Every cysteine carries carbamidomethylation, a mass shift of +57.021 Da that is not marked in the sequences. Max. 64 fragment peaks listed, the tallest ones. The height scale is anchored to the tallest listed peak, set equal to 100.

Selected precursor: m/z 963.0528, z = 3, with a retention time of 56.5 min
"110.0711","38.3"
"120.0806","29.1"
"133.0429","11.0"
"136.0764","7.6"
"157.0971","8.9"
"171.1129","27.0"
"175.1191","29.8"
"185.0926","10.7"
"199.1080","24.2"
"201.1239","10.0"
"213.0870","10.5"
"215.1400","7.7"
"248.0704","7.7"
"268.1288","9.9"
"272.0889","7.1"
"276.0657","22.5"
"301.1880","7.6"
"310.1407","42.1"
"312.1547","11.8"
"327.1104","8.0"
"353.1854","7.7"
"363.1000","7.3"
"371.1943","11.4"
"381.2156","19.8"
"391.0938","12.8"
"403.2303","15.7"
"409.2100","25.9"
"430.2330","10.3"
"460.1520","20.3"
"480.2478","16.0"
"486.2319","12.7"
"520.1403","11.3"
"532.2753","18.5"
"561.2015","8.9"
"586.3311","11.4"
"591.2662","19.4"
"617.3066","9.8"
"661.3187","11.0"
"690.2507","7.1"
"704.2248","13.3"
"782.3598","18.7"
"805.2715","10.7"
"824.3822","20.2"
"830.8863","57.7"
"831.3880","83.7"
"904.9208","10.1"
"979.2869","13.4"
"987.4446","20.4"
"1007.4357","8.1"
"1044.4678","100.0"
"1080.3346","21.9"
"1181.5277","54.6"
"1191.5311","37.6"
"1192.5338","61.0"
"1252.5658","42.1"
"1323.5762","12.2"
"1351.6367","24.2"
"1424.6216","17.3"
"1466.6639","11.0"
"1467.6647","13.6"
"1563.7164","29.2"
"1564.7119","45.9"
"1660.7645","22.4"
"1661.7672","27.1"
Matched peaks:
y1 +R 175.1191
y3 +VE 403.2303
y4 +E 532.2753
y5 +E 661.3187
y6 +Y 824.3822
y7 +Y 987.4446
y8 +G 1044.4678
y9 +H 1181.5277
y9(2+) 591.2662
y10 +A 1252.5658
y11 +V 1351.6367
y12 +D 1466.6639
y13 +P 1563.7164
y13(2+) 782.3598
y14 +P 1660.7645
y14(2+) 830.8863
b2 +TP 199.1080
b5 +SCD 561.2015
b6 +E 690.2507
b7 +D 805.2715
b9 +CD 1080.3346
b3-H2O 268.1288
a2 171.1129
internal PS-CO 157.0971
internal PS 185.0926
internal PD 213.0870
internal SC 248.0704
internal CD 276.0657
internal PPD 310.1407
internal PDV 312.1547
internal SCD 363.1000
internal DCD 391.0938
internal PPDV 409.2100
internal PSCD 460.1520
internal PPDVA 480.2478
internal CDED 520.1403
internal PPDVAH 617.3066
internal PSCDED 704.2248
immonium H 110.0711
immonium F 120.0806
immonium C(cam) 133.0429
immonium Y 136.0764
y14(2+) 13C 831.3880
y12 13C 1467.6647
y13 13C 1564.7119
y14 13C 1661.7672
Suggested sequence: TPSCDEDCDFPPDVAHGYYEEVER
Match confidence: confident, 99%
Modifications: only the fixed ones; Calculated mass: 2886.1385 Da; Share of listed intensity explained: 80%; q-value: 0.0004; Protein match: C4b-binding protein alpha chain isoform X1 (C4BPA, A0A6J2ESF8)

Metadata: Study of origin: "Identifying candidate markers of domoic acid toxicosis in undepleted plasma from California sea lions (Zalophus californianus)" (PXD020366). Species of origin: Zalophus californianus. Re-analysis of undepleted plasma from California sea lions with or without chronic domoic acid toxicosis, to find candidate protein markers of the disease. 31 plasma samples (14 with toxicosis, 17 without) were analysed in randomized order by label-free shotgun proteomics, with a pooled sample as technical replicate. Sample details: material: plasma, undepleted. For digestion, trypsin was used. Instrument for these spectra: Orbitrap Fusion Lumos.